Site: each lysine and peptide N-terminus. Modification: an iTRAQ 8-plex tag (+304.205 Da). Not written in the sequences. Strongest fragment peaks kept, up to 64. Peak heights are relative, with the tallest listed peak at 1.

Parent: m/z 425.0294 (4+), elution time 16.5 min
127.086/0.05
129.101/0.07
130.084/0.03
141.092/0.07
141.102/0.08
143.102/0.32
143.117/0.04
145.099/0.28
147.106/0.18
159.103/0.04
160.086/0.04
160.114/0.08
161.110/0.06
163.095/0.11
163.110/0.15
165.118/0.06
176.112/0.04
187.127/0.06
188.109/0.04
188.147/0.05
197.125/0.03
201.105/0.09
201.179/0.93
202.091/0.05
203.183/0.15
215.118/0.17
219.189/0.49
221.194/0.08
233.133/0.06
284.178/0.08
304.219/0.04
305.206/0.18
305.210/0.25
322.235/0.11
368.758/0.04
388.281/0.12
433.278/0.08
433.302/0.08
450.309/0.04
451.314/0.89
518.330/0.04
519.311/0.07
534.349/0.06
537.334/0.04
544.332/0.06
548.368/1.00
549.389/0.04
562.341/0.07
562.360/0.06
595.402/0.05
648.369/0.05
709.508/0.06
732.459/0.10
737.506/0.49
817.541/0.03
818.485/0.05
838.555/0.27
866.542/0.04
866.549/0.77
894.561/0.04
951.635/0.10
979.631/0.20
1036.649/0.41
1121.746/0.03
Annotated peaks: y1 +K = 451.314, y2 +P = 548.368, b1 +K = 737.506, b2 +E = 866.549, b3 +L = 979.631, b4 +G = 1036.649, y1-H2O = 433.302, a1 = 709.508, a2 = 838.555, a3 = 951.635, tag ion = 305.210
Hits:
#1 KELGIPK | 50%
#2 KELGLPK | 50%

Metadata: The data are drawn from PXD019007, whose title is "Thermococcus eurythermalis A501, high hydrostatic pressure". The specimen is from Thermococcus eurythermalis. For digestion, trypsin was used. MS instrument: TripleTOF 5600.